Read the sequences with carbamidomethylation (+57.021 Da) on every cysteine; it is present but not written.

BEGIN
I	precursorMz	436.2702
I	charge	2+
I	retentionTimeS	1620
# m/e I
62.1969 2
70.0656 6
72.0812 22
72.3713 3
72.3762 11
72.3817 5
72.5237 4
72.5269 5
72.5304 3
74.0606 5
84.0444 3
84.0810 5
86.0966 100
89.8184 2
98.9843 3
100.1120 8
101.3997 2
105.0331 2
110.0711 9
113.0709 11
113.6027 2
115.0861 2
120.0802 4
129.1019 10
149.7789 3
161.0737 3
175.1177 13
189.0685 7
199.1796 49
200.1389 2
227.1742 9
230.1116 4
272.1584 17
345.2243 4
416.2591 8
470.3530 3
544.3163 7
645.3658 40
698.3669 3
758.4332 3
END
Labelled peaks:
- 175.12: y1
- 345.22: y3
- 416.26: y4
- 544.32: y5
- 645.37: y6
- 227.17: b2
- 199.18: a2
- 230.11: int TQ
- 74.06: imm. T
- 84.04: imm. Q-NH3
- 86.10: imm. L/I
Sequences that fit:
1) LITQAGLR, probability 99%
Molecular formula: C38H70N12O11
Calculated mass: 870.5287 Da
Precursor error: -3.3 ppm
Cleavages seen: 5 of 7
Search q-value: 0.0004
Protein match: Putative Methyltransferase (NITMOv2_4583, A0A0K2GJ46)
Species: Nitrospira moscoviensis
Neutral mass: 870.526 Da

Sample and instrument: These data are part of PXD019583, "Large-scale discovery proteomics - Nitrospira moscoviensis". The sample analysed here came from Nitrospira moscoviensis. Conditions of this sample: run type: fraction series; strain: M-1; genome: NZ_CP011801.1; material: cells; medium: NOB mineral salts medium with nitrite; setting: membrane bioreactor, steady state; extract: soluble protein fraction, high pH reversed-phase fractionated; fraction: high pH fraction 5. The protease here was trypsin. Instrument = Q Exactive.